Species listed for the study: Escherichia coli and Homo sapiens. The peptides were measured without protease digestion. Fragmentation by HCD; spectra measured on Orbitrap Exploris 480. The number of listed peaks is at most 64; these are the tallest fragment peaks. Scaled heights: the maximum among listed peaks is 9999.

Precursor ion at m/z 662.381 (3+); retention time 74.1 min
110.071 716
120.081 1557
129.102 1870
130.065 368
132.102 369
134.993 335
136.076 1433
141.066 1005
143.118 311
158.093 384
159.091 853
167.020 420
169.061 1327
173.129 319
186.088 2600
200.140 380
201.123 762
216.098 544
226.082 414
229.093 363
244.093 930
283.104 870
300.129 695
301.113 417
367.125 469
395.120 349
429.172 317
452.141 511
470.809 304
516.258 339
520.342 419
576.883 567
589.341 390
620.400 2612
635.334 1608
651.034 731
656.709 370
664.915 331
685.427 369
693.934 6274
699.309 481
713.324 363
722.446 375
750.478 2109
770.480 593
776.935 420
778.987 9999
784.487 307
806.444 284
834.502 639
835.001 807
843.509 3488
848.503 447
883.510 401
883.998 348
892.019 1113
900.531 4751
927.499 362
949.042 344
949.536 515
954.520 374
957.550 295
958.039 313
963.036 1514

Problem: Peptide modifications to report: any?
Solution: None.

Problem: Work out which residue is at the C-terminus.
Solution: L/I, that is, leucine or isoleucine.

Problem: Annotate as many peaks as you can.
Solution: 778.987 is y14 2+, 693.934 is y12 2+, 900.531 is y16 2+, 843.509 is y15 2+, 620.400 is y11 2+, 186.088 is b2, 750.478 is y13 2+, 120.081 is immonium F, 169.061 is b2-NH3, 892.019 is y16-NH3 2+, 244.093 is NE internal, 283.104 is b3-NH3, 835.001 is y15-NH3 2+, 201.123 is SL internal, 300.129 is b3, 834.502 is y15-H2O 2+, 770.480 is y14-NH3 2+, 576.883 is y10 2+, 216.098 is NE-CO internal, 949.536 is y17-NH3 2+ M+1, 520.342 is y9 2+, 301.113 is NEG internal, 226.082 is NE-H2O internal, 158.093 is a2, 656.709 is precursor-NH3 3+, 132.102 is y1, 685.427 is y12-NH3 2+, 229.093 is NN internal, 949.042 is y17-NH3 2+, 173.129 is SL-CO internal, 429.172 is b4, 470.809 is y8 2+, 957.550 is y17 2+

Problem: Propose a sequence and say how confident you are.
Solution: ANNEGLFSLVARKLSRPL
Estimated confidence: firm

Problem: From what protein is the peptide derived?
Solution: Nicotinamide N-methyltransferase (NNMT, P40261, Homo sapiens), residues 247 to 264.

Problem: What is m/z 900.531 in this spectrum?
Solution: Peak m/z 900.531 -> y16 2+: the last 16 residues (NEGLFSLVARKLSRPL), charge 2+.

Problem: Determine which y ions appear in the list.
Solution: y1, y8, y9, y10, y11, y12, y13, y14, y15, y16 and y17.